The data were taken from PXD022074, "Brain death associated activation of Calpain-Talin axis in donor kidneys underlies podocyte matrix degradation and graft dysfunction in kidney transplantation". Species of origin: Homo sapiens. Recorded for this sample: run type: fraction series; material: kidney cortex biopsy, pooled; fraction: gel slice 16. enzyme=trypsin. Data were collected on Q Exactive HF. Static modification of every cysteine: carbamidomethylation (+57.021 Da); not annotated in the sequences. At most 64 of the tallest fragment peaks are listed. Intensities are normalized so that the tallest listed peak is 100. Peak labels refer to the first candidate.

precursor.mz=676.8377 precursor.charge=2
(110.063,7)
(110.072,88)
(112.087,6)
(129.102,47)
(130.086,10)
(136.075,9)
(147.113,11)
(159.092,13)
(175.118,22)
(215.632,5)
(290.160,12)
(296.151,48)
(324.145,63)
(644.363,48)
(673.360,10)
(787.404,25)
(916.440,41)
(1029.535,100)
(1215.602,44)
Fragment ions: 110.07 immonium H | 112.09 immonium R-NH3 | 159.09 immonium W | 175.12 y1+ | 296.15 a2+ | 324.15 b2+ | 673.36 y6+ | 787.40 y7+ | 916.44 y8+ | 1029.54 y9+ | 1215.60 y10+
Proposed sequence: HWLENGAEIQR
Match confidence: 0.99
Close rivals: none
Chemical formula: C59H89N19O18; Error: -1.8 ppm; Share of listed intensity explained: 76%; Organism: Homo sapiens; Measured neutral mass: 1351.661 Da; Stretches of unproven order: G6-Q10